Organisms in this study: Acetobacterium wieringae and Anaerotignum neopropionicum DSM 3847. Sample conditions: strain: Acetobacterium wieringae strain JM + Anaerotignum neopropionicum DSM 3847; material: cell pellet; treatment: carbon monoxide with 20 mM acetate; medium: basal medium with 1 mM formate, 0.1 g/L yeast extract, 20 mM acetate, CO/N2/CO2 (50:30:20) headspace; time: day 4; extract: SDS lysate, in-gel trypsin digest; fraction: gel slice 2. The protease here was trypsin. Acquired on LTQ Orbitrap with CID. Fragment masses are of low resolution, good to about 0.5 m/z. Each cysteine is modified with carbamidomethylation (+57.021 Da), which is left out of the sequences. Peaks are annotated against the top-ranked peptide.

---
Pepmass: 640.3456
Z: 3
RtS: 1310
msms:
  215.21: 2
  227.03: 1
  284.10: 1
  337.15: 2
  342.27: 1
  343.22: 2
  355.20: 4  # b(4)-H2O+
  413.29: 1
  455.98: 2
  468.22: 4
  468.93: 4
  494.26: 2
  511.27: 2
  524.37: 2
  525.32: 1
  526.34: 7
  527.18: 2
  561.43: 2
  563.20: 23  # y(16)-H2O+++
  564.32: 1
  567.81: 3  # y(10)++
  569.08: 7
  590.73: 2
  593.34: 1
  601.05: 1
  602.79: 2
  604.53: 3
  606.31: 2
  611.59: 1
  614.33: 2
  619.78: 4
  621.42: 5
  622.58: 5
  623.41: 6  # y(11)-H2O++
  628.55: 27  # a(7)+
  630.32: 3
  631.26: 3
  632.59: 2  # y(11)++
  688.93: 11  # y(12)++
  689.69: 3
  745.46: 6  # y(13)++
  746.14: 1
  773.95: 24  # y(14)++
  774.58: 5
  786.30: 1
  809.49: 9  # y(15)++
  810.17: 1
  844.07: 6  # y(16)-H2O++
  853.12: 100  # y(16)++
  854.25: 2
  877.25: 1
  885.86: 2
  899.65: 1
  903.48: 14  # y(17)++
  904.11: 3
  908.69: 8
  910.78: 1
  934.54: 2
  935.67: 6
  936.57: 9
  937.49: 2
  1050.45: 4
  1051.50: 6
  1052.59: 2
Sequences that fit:
#1 ITSAGLIESHPHDISITK - very strong
Mods: none; Elemental formula: C84H139N23O28; Calculated monoisotopic mass: 1918.0160 Da; Error: -0.5 ppm; Explained intensity: 63%; Backbone bonds with an ion: 8 of 17; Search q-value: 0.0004; Species: Acetobacterium wieringae; Observed mass: 1918.015 Da; Stretches of unproven order: S9-K18